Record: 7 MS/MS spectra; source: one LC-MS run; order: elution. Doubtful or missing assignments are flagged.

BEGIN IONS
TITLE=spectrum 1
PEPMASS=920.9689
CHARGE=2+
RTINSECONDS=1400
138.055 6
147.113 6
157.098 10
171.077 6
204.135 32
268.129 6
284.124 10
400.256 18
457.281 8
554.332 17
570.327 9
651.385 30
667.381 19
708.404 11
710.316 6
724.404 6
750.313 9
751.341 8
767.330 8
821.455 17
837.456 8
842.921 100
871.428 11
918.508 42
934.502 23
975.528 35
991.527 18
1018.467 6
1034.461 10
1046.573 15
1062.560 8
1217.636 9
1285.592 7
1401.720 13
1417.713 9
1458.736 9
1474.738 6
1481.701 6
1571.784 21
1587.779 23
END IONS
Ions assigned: 842.921 is y19 2+ | 918.508 is y10 | 975.528 is y11 | 204.135 is y2 | 651.385 is y7 | 1571.784 is y18 | 400.256 is y4 | 821.455 is y9 | 554.332 is y6 | 1046.573 is y12 | 1401.720 is y16 | 871.428 is y20 2+ | 708.404 is y8 | 157.098 is b2 | 284.124 is GP[Oxidation]P[Oxidation] internal | 1458.736 is y17 | 1217.636 is y14 | 457.281 is y5 | 268.129 is P[Oxidation]GP internal | 171.077 is GP[Oxidation] internal | 147.113 is y1
Candidate: VGP[Oxidation]P[Oxidation]GPSGNAGPP[Oxidation]GPPGPVGK - less likely, 20% / VGP[Oxidation]P[Oxidation]GPSGNAGPPGPP[Oxidation]GPVGK - less likely, 15% / VGPP[Oxidation]GP[Oxidation]SGNAGPP[Oxidation]GPPGPVGK - less likely, 15% / VGPP[Oxidation]GP[Oxidation]SGNAGPPGPP[Oxidation]GPVGK - less likely, 10%

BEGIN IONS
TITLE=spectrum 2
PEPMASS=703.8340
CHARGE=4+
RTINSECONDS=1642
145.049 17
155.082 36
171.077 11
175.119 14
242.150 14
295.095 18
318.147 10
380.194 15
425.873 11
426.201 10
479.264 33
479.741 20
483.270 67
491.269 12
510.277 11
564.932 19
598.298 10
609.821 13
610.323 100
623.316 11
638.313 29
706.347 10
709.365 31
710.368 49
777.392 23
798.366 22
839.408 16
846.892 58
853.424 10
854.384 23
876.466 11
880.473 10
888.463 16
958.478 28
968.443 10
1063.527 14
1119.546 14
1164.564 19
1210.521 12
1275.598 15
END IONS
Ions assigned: 483.270 is y5 | 846.892 is y18 2+ | 155.082 is b2 | 479.264 is b6 | 777.392 is b10 | 798.366 is y17 2+ | 564.932 is y18 3+ | 839.408 is y9 | 380.194 is b5 | 1119.546 is b14 | 175.119 is y1 | 623.316 is b8 | 876.466 is b11 | 426.201 is PGVN[Deamidated]G internal | 968.443 is y21 2+ | 598.298 is y6
Candidate: GPPGAVGSPGVN[Deamidated]GAPGEAGRDGNPGSDGPPGR via the M+1 peak - highly likely, 90%
Intensity explained: 42%
Cleavages seen: 12 of 31
Protein: Collagen alpha-2(I) chain (Col1a2, Q01149)
Taxon: Mus musculus

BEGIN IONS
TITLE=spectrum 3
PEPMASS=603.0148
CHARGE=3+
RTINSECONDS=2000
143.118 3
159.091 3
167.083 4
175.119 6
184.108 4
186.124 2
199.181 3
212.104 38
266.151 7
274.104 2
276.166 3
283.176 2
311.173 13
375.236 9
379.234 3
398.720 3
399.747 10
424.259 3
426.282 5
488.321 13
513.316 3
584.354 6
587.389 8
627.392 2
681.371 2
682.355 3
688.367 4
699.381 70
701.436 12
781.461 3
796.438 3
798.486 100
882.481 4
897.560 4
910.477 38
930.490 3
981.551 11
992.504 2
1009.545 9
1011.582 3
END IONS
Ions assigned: 798.486 is y7 | 699.381 is b7 | 910.477 is b9 | 212.104 is PN internal | 488.321 is y4 | 311.173 is PNV internal | 701.436 is y6 | 981.551 is a10 | 399.747 is y7 2+ | 1009.545 is b10 | 375.236 is y3 | 587.389 is y5 | 175.119 is y1 | 584.354 is b6 | 426.282 is b4 | 882.481 is a9 | 184.108 is PN-CO internal | 897.560 is y8 | 276.166 is y2 | 781.461 is y7-NH3 | 424.259 is PNVI internal | 398.720 is b8 2+ | 682.355 is b7-NH3 | 796.438 is b8 | 513.316 is b5 | 681.371 is b7-H2O | 274.104 is SAD internal
Candidate: RVAVSADPNVPNVIVTR - almost certain, 99%
Intensity explained: 90%
Cleavages seen: 13 of 16
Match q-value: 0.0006
Protein: Rho GDP-dissociation inhibitor 1 (Arhgdia, Q99PT1)
Taxon: Mus musculus

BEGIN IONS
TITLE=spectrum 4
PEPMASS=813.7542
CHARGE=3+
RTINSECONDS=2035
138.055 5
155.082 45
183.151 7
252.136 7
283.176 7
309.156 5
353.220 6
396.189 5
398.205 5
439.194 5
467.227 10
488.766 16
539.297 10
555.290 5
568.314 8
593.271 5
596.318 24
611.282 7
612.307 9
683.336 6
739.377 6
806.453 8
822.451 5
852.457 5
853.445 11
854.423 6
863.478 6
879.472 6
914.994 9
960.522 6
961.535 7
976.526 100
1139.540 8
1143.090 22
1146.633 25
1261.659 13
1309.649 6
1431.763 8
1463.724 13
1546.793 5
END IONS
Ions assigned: no assignments
Candidate: no reliable match

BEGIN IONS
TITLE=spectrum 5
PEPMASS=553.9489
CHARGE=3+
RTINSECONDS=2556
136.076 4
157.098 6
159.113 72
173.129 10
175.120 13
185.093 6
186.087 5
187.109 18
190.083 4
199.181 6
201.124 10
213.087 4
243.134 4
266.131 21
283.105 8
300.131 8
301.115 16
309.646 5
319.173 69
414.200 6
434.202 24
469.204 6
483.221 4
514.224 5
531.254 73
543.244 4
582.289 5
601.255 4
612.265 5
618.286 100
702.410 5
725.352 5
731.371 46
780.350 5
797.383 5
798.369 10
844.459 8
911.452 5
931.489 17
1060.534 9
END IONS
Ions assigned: 618.286 is y6 | 531.254 is y5 | 159.113 is a2 | 319.173 is y3 | 731.371 is y7 | 434.202 is y4 | 266.131 is y5 2+ | 187.109 is b2 | 931.489 is y9 | 301.115 is N[Deamidated]GQ internal | 175.120 is y1 | 201.124 is SL internal | 173.129 is SL-CO internal | 798.369 is b8-H2O | 1060.534 is y10 | 844.459 is y8 | 414.200 is N[Deamidated]GQI internal | 469.204 is b5-H2O | 185.093 is SP internal | 157.098 is SP-CO internal | 911.452 is b9-H2O | 582.289 is b6-H2O | 309.646 is y6 2+ | 514.224 is y5-NH3 | 186.087 is GQ internal | 601.255 is y6-NH3 | 243.134 is IE internal | 213.087 is PD internal
Candidate: SVN[Deamidated]GQIESLISPDGSR - almost certain, 98%
Intensity explained: 90%
Cleavages seen: 10 of 15
Protein: Collagen alpha-1(III) chain (Col3a1, P08121)
Taxon: Mus musculus

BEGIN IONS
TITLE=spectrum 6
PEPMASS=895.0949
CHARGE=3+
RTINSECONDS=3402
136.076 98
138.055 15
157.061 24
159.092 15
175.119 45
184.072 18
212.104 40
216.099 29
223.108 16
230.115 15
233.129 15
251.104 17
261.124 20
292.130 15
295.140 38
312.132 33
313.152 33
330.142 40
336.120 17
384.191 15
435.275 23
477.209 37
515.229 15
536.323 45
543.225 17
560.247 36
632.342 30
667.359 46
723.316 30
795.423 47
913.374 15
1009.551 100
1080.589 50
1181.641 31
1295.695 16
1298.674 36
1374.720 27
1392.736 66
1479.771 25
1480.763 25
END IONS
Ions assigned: 1009.551 is y8 | 136.076 is immonium Y | 1392.736 is y12 | 1080.589 is y9 | 795.423 is y6 | 667.359 is y5 | 536.323 is y4 | 175.119 is y1 | 212.104 is PN internal | 330.142 is b3 | 295.140 is QSP-H2O internal | 477.209 is b4 | 560.247 is b5-H2O | 312.132 is b3-H2O | 313.152 is QSP internal | 1181.641 is y10 | 723.316 is b6-H2O | 216.099 is SQ internal | 1374.720 is y12-H2O | 1480.763 is y13 13C | 1479.771 is y13 | 435.275 is y3 | 184.072 is b2-H2O | 336.120 is YGD internal | 1295.695 is y11 | 913.374 is b8 | 230.115 is TQ internal | 292.130 is YQ internal | 384.191 is PNTA internal
Candidate: [Carbamidomethyl]-GSQFTYGDYQSPNTAITQMTFLR - more likely than not, 75%

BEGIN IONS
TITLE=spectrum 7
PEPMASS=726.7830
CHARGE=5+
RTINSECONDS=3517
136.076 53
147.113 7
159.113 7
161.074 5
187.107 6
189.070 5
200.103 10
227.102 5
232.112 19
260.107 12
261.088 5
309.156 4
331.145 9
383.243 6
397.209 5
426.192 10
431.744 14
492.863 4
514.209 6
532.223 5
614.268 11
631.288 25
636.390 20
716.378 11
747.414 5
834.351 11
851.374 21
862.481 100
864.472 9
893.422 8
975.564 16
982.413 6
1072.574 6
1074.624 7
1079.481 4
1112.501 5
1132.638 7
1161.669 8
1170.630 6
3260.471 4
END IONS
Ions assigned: 862.481 is y8 | 136.076 is immonium Y | 631.288 is b6 | 851.374 is b8 | 636.390 is y6 | 232.112 is a2 | 975.564 is y9 | 431.744 is y8 2+ | 260.107 is b2 | 834.351 is b8-NH3 | 614.268 is b6-NH3 | 200.103 is AQ internal | 331.145 is b3 | 1161.669 is y11 | 1074.624 is y10 | 159.113 is SV-CO internal | 147.113 is y1 | 982.413 is b9 | 514.209 is b5-H2O | 187.107 is SV internal | 383.243 is y3 | 747.414 is y7-H2O | 397.209 is LPEG internal | 532.223 is b5 | 161.074 is GM-CO internal | 189.070 is GM internal | 227.102 is PE internal
Candidate: C[Carbamidomethyl]VASNVYGMAQSVVNLSVHGPPTVSVLPEGPVHVK via the M+1 peak - highly likely, 85%
Intensity explained: 83%
Cleavages seen: 13 of 34
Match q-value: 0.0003
Protein: Basement membrane-specific heparan sulfate proteoglycan core protein (Hspg2, Q05793)
Taxon: Mus musculus

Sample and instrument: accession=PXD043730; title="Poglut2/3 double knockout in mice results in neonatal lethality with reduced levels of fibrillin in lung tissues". Species sampled: Mus musculus. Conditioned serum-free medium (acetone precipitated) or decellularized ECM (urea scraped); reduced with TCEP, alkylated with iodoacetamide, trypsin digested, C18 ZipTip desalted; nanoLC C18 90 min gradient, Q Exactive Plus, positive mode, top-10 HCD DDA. Digestion: trypsin. Peptide fragmentation: HCD.